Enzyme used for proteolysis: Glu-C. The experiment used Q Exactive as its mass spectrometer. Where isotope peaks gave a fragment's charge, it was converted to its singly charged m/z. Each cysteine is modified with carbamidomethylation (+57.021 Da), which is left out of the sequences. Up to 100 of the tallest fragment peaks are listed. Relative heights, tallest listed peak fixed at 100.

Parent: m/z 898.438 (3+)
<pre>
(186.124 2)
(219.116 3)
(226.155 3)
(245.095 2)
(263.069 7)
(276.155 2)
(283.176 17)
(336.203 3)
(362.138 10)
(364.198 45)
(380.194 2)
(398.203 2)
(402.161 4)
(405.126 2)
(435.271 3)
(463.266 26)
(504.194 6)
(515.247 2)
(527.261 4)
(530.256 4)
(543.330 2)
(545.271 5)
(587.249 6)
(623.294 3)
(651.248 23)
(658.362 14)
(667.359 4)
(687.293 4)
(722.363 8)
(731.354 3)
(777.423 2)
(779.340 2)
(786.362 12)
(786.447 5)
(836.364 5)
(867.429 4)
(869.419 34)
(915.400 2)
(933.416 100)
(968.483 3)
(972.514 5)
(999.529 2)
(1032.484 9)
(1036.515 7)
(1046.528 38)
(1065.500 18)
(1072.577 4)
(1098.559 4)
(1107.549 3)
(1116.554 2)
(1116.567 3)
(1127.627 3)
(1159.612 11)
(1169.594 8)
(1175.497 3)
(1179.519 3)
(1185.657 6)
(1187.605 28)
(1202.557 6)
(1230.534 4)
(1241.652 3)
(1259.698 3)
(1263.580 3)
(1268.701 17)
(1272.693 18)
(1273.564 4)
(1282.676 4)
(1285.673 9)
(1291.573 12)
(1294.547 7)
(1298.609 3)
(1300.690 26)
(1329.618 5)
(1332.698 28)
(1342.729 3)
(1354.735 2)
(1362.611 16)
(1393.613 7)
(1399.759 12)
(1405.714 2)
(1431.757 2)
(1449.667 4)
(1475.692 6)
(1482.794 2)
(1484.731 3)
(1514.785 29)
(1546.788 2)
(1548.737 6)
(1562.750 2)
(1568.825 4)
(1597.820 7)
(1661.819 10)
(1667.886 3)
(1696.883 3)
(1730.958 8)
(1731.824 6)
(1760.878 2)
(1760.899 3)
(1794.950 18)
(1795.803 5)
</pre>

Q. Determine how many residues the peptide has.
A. Number of residues: 25.

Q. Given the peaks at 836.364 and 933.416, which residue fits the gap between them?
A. Delta = 97.052; match: proline (P) (residue mass 97.053).

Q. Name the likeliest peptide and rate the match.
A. DGPKFLKSGDAAIVDM[Oxidation]VPGKPM[Oxidation]CVE
Estimated confidence: very strong, 99%

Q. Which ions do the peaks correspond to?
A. 283.176 is internal GPK | 362.138 is internal VDM[Oxidation] | 380.194 is b4-H2O | 398.203 is b4 | 405.126 is internal PM[Oxidation]C | 504.194 is internal PM[Oxidation]CV | 527.261 is b5-H2O | 545.271 is b5 | 587.249 is y5-CH4SO | 651.248 is y5 | 687.293 is internal PGKPM[Oxidation]C | 779.340 is y6 | 786.447 is b7 | 836.364 is y7 | 869.419 is y8-CH4SO | 915.400 is y8-H2O | 933.416 is y8 | 968.483 is y9-CH4SO | 1032.484 is y9 | 1098.559 is b11-H2O | 1116.567 is b11 | 1159.612 is a12 | 1169.594 is b12-H2O | 1179.519 is y10 | 1187.605 is b12 | 1272.693 is a13 | 1282.676 is b13-H2O | 1294.547 is y11 | 1300.690 is b13 | 1329.618 is y12-CH4SO | 1393.613 is y12 | 1399.759 is b14 | 1514.785 is b15 | 1597.820 is b16-CH4SO | 1661.819 is b16 | 1696.883 is b17-CH4SO | 1760.899 is b17

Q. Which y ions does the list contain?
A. y5, y6, y7, y8, y9, y10, y11 and y12.

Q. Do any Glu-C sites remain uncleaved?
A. No site was missed.

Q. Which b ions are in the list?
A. b4, b5, b7, b11, b12, b13, b14, b15, b16 and b17.